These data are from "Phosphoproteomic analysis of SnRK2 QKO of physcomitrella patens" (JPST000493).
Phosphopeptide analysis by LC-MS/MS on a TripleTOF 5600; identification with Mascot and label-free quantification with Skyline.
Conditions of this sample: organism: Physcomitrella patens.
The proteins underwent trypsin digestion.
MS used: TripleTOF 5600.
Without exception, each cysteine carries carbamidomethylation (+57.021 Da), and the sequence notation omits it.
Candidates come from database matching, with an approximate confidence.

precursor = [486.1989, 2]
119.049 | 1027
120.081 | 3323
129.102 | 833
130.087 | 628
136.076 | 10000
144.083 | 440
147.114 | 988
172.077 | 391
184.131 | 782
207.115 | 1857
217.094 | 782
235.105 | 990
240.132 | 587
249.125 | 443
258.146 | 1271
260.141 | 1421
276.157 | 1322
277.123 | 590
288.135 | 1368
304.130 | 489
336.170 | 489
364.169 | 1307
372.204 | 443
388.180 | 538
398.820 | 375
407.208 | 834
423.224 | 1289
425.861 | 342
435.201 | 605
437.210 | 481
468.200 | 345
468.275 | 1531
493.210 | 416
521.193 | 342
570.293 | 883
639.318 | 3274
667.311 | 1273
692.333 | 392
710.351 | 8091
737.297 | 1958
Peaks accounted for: [(147.11, "y1 +K"), (276.16, "y2 +E"), (423.22, "y3 +F"), (570.29, "y4 +F"), (737.30, "y5 +S[+79.9663]"), (235.11, "b2 +YA"), (129.10, "y1-H2O"), (130.09, "y1-NH3"), (258.15, "y2-H2O"), (639.32, "y5-H3PO4"), (710.35, "y6-H3PO4"), (217.09, "b2-H2O"), (304.13, "b3-H3PO4"), (207.12, "a2"), (437.21, "prec-H3PO4^2+"), (120.08, "immonium F"), (136.08, "immonium Y")]
Match: YAS[+79.9663]FFEK, high, 99%
Mods: phosphorylation on S3
Elemental formula: C44H59N8O15P
Mass error: -0.5 ppm
Intensity explained: 70%
Bonds covered: 5 of 6
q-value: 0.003
Precursor neutral mass: 970.383 Da
Order not shown by the fragments: Y1-A2